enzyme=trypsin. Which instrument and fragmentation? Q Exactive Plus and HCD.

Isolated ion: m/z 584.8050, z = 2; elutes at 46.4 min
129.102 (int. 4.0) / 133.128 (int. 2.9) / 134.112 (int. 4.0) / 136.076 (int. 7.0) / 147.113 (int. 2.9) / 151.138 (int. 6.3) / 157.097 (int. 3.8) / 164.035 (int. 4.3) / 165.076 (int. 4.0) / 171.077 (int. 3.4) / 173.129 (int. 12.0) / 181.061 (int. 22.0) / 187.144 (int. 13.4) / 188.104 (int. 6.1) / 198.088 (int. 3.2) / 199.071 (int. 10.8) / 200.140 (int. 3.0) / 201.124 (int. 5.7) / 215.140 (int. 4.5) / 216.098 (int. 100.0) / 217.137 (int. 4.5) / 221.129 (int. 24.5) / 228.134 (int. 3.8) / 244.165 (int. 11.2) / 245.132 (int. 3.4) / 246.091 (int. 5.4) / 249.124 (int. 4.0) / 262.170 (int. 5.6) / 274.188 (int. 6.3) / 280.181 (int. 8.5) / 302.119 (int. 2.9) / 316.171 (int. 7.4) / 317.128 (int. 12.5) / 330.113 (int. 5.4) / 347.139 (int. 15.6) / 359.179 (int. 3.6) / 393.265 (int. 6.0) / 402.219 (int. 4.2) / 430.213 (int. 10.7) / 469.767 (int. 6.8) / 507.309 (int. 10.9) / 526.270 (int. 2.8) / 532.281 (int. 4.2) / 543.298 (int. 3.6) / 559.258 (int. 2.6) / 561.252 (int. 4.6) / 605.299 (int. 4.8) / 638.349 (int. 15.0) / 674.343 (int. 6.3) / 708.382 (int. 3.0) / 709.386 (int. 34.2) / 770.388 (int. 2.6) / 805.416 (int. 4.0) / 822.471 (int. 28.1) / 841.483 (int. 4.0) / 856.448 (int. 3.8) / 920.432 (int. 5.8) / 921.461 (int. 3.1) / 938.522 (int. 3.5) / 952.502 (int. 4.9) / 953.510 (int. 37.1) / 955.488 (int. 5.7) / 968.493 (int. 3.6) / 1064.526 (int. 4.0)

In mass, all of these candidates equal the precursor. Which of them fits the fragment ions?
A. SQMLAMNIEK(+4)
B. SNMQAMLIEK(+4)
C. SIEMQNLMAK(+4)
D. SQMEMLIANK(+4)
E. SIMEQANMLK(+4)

The answer is SQMLAMNIEK(+4), option A.

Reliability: confident
Explained peaks: 151.138 y1 | 280.181 y2 | 393.265 y3 | 507.309 y4 | 638.349 y5 | 709.386 y6 | 822.471 y7 | 953.510 y8 | 216.098 b2 | 347.139 b3 | 133.128 y1-H2O | 134.112 y1-NH3 | 262.170 y2-H2O | 532.281 y9-H2O(2+) | 198.088 b2-H2O | 199.071 b2-NH3 | 330.113 b3-NH3 | 188.104 a2 | 200.140 internal NI-CO | 217.137 internal ML-CO | 228.134 internal NI | 245.132 internal ML | 246.091 internal MN | 316.171 internal MLA | 317.128 internal AMN | 430.213 internal LAMN